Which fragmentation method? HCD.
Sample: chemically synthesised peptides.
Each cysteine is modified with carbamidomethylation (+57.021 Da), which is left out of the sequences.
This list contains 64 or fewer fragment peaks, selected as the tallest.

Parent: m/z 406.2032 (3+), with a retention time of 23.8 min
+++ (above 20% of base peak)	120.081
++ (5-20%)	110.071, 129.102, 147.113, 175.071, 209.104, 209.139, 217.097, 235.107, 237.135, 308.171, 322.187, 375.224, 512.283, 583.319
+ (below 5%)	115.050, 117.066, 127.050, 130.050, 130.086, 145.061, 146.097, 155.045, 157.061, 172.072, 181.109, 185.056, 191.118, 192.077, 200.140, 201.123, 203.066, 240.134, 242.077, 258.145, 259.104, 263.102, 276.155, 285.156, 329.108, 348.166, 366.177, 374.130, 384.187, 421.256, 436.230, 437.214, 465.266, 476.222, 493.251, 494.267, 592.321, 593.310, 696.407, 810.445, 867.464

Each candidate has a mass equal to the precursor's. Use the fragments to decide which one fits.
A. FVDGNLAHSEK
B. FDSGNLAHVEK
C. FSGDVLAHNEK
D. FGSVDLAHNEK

FDSGNLAHVEK, option B.

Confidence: very strong
Fragment assignments:
147.113 y1 +K
276.155 y2 +E
375.224 y3 +V
512.283 y4 +H
583.319 y5 +A
696.407 y6 +L
810.445 y7 +N
867.464 y8 +G
263.102 b2 +FD
129.102 y1-H2O
130.086 y1-NH3
258.145 y2-H2O
494.267 y4-H2O
235.107 a2
117.066 internal-SG-CO
127.050 internal-SG-H2O
145.061 internal-SG
172.072 internal-GN
175.071 internal-DS-CO
181.109 internal-AH-CO
185.056 internal-DS-H2O
203.066 internal-DS
209.104 internal-AH
209.139 internal-HV-CO
237.135 internal-HV
259.104 internal-SGN
285.156 internal-GNL
308.171 internal-AHV
322.187 internal-LAH
348.166 internal-HVE-H2O
366.177 internal-HVE
374.130 internal-DSGN
421.256 internal-LAHV
436.230 internal-NLAH
437.214 internal-AHVE
110.071 immonium H
120.081 immonium F